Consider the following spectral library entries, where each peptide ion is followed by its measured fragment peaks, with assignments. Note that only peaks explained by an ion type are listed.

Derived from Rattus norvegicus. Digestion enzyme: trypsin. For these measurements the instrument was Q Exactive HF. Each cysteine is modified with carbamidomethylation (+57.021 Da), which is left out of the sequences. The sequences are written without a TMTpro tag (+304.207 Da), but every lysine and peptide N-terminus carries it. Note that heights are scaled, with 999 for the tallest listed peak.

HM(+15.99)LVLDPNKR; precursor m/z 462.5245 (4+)
110.07 ... 329 "immonium H"
221.64 ... 274 "b1²⁺"
305.21 ... 295 "tag ion"
442.27 ... 370 "b1"
525.31 ... 250 "b2-CH4SO"
589.31 ... 580 "b2"
702.39 ... 209 "b3"
818.52 ... 999 "y4"
1046.63 ... 145 "y6"
1145.70 ... 164 "y7"
1847.07 ... 526 "parent"
Chance of being right: 98%

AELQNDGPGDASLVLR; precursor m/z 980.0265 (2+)
175.12 ... 114 "y1"
288.20 ... 23 "y2"
305.21 ... 38 "tag ion"
348.26 ... 31 "a1"
376.25 ... 106 "b1"
505.29 ... 151 "b2"
587.39 ... 22 "y5"
590.38 ... 26 "a3"
618.38 ... 103 "b3"
658.42 ... 469 "y6"
746.44 ... 115 "b4"
860.48 ... 56 "b5"
927.53 ... 67 "y9"
958.48 ... 23 "b6-NH3"
966.54 ... 28 "y10-H2O"
971.02 ... 93 "parent-H2O²⁺"
975.51 ... 334 "b6"
984.55 ... 999 "y10"
1032.53 ... 73 "b7"
1099.57 ... 65 "y11"
1213.62 ... 101 "y12"
1301.63 ... 105 "b10"
1324.65 ... 30 "y13-NH3"
1341.67 ... 83 "y13"
1454.76 ... 110 "y14"
1583.80 ... 86 "y15"
1654.84 ... 36 "b14-NH3"
Chance of being right: 99%